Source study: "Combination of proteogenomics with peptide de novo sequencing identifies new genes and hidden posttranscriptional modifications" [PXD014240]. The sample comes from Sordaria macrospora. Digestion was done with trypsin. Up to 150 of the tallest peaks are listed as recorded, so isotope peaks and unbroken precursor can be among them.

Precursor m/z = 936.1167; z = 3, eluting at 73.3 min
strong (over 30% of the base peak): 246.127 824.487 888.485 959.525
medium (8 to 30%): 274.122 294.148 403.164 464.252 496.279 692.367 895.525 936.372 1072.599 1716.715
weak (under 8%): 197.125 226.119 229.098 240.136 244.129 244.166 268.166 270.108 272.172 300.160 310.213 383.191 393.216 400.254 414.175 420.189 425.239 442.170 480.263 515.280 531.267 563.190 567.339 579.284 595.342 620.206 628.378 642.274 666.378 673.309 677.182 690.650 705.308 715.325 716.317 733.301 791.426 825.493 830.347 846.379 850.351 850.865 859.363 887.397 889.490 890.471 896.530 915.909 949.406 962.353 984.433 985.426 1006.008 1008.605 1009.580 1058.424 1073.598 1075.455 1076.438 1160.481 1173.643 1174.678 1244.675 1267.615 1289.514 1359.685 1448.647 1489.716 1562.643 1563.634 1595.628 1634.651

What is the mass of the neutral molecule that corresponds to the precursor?
2805.328 Da, obtained as 3 × (m/z − 1.00728).

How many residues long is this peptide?
25 residues long.

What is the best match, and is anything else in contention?
C[Carbamidomethyl]LEC[Carbamidomethyl]GIDNLDKEDATIAPVIDAVM[Oxidation]K
Certainty: almost certain
Not ruled out: none close

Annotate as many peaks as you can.
  294.148 y2
  393.216 y3
  464.252 y4
  579.284 y5
  692.367 y6
  791.426 y7
  888.485 y8
  959.525 y9
  480.263 y9^2
  1072.599 y10
  1173.643 y11
  1244.675 y12
  274.122 b2
  403.164 b3
  563.190 b4
  620.206 b5
  733.301 b6
  962.353 b8
  1075.455 b9
  1562.643 b13
  400.254 y4-CH4SO
  515.280 y5-CH4SO
  824.487 y8-CH4SO
  895.525 y9-CH4SO
  1008.605 y10-CH4SO
  1058.424 b9-NH3
  1716.715 b15-H2O
  859.363 b15-NH3^2
  915.909 b16-NH3^2
  246.127 a2
  705.308 a6
  244.129 DK internal
  268.166 APV internal
  310.213 PVI internal
  425.239 PVID internal
  496.279 PVIDA internal
  595.342 PVIDAV internal
  825.493 y8-CH4SO iso1
  889.490 y8 iso1
  896.530 y9-CH4SO iso1
  1073.598 y10 iso1
  1563.634 b13 iso1

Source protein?
Ubiquitin carboxyl-terminal hydrolase (SMACR_09023, A0A8S8ZXH7), residues 109 to 133.

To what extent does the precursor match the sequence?
The calculated value is m/z 936.1151, and the resulting error is +1.7 ppm.

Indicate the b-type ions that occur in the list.
b2, b3, b4, b5, b6, b8, b9 and b13.